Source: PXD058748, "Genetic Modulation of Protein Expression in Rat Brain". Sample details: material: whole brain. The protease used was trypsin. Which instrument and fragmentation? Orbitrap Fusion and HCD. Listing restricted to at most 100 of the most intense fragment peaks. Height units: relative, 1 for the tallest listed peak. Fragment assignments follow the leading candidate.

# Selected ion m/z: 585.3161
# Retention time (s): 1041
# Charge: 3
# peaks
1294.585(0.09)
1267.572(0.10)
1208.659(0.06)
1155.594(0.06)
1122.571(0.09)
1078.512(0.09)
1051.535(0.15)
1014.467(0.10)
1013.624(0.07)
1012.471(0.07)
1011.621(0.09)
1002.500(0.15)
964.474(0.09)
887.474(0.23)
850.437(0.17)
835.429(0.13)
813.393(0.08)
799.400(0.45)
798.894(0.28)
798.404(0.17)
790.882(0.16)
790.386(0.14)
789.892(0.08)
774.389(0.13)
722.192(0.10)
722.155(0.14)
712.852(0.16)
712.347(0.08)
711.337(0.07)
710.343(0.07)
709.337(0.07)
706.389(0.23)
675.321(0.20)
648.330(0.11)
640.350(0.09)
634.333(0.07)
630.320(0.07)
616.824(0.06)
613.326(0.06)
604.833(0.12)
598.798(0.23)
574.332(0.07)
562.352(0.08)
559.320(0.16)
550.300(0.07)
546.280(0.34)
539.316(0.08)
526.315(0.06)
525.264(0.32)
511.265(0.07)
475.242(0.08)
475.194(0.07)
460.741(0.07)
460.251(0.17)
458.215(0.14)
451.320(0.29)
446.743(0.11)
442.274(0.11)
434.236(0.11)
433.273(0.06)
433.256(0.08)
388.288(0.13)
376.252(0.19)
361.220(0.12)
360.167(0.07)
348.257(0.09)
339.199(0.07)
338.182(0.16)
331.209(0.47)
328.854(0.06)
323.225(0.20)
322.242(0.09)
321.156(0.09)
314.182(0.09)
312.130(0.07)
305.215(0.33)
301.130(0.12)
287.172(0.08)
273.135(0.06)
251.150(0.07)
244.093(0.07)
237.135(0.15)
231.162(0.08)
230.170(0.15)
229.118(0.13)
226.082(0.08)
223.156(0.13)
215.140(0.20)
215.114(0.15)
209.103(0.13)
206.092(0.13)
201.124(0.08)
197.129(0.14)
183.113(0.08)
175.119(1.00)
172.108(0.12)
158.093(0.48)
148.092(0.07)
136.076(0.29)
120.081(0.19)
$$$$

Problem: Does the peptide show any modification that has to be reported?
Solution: Yes. Modification entry: a TMTpro tag on the N-terminus.

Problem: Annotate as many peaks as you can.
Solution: imm(Y) = 136.076, y1-NH3 = 158.093, y1 = 175.119, intact tag = 305.215, y2-NH3 = 321.156, y2 = 338.182, a1 = 348.257, b1 = 376.252, b5++ = 434.236, y3-NH3 = 458.215, y3 = 475.242, b2 = 539.316, y4 = 546.280, b8++ = 604.833, b9++ = 640.350, y5 = 675.321, y6 = 774.389, b5-NH3 = 850.437, y7 = 887.474, y8 = 1002.500, b8 = 1208.659

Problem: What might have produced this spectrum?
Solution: (tmtpro)-AYGRDIVEAHYR (confident)
Probable co-eluting peptide: (tmtpro)-RSENEEFVEVGR, charge 3, m/z 585.64; its peaks: y3 = 331.209, y4 = 460.251, y5 = 559.320, y6 = 706.389, y7 = 835.429, y8 = 964.474, y9 = 1078.512, y11 = 1294.585